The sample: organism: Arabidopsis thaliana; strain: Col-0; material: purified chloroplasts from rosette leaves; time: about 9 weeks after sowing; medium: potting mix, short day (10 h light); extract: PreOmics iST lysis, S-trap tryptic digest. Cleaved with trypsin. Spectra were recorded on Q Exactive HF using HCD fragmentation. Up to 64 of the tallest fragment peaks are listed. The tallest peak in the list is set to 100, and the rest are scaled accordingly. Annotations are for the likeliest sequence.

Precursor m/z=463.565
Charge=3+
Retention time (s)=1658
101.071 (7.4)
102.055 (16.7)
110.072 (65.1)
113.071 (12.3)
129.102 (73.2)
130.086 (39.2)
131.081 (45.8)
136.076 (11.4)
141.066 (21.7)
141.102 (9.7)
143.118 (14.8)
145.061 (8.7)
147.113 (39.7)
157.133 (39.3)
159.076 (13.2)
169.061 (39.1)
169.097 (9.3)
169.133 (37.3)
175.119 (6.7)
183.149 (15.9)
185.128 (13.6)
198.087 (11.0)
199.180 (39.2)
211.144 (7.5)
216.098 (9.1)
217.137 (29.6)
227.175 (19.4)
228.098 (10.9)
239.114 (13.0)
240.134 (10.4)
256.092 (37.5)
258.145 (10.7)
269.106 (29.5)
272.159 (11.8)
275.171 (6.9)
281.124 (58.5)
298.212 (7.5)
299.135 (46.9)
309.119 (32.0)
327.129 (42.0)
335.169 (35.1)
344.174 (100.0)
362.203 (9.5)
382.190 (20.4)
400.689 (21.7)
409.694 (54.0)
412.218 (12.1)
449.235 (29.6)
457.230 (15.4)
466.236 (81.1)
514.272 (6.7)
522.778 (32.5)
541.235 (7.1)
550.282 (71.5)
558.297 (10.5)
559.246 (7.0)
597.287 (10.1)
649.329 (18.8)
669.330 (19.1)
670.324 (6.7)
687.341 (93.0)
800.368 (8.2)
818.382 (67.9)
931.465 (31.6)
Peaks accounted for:
m/z 147.113: y1 +K
m/z 275.171: y2 +Q
m/z 362.203: y3 +S
m/z 449.235: y4 +S
m/z 550.282: y5 +T
m/z 687.341: y6 +H
m/z 344.174: y6++
m/z 818.382: y7 +M
m/z 409.694: y7++
m/z 931.465: y8 +L
m/z 466.236: y8++
m/z 522.778: y9++ +I
m/z 558.297: y10++ +A
m/z 129.102: y1-H2O
m/z 130.086: y1-NH3
m/z 258.145: y2-NH3
m/z 669.330: y6-H2O
m/z 335.169: y6-H2O++
m/z 800.368: y7-H2O
m/z 400.689: y7-H2O++
m/z 457.230: y8-H2O++
m/z 169.061: b2-H2O
m/z 256.092: b3-H2O
m/z 327.129: b4-H2O
m/z 102.055: a1
m/z 159.076: a2
m/z 145.061: int(GS)
m/z 157.133: int(AI-CO)
m/z 185.128: int(AI)
m/z 198.087: int(SQ-H2O)
m/z 199.180: int(IL-CO)
m/z 216.098: int(SQ)
m/z 227.175: int(IL)
m/z 239.114: int(HT)
m/z 269.106: int(MH)
m/z 272.159: int(SAI)
m/z 298.212: int(AIL)
m/z 382.190: int(LMH)
m/z 101.071: imm Q
m/z 110.072: imm H
Ranking: {"EGSAILMHTSSQK": "99%"}
Modified residues: none
Elemental formula: C57H97N17O21S
Neutral mass: 1387.673 Da